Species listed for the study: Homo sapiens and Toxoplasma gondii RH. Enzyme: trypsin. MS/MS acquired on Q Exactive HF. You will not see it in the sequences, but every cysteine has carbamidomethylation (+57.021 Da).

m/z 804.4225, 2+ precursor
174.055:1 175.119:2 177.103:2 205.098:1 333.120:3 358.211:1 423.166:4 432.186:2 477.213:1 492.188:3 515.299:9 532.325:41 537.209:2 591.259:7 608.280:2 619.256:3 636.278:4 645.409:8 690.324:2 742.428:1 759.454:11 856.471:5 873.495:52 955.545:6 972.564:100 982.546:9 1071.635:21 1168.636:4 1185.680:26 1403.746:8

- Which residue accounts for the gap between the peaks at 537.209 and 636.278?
  Gap of 99.069 observed, consistent with residue mass 99.068 for valine (V).

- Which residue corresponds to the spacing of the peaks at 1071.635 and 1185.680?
  Gap 114.045: asparagine (N), residue mass 114.043.

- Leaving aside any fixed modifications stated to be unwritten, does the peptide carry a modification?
  Yes, this peptide carries dioxidation on W3.

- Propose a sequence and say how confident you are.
  GFW(diox)NVVNNIPFLR
How sure: 0.90
Also possible: none

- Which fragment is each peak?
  {"y8+": 972.564, "y7+": 873.495, "y4+": 532.325, "y10+": 1185.680, "y9+": 1071.635, "y6+": 759.454, "y4-NH3+": 515.299, "y11+": 1403.746, "y5+": 645.409, "y8-NH3+": 955.545, "y7-NH3+": 856.471, "b5+": 636.278, "b3+": 423.166, "int(W(diox)N)": 333.120, "b5-NH3+": 619.256, "a5+": 608.280, "b4+": 537.209, "y1+": 175.119, "int(W(diox)NV)": 432.186, "a2+": 177.103, "y6-NH3+": 742.428, "b2+": 205.098, "int(IPF)": 358.211}

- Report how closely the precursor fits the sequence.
  Theoretical m/z = 804.4201, thus error = +3.0 ppm.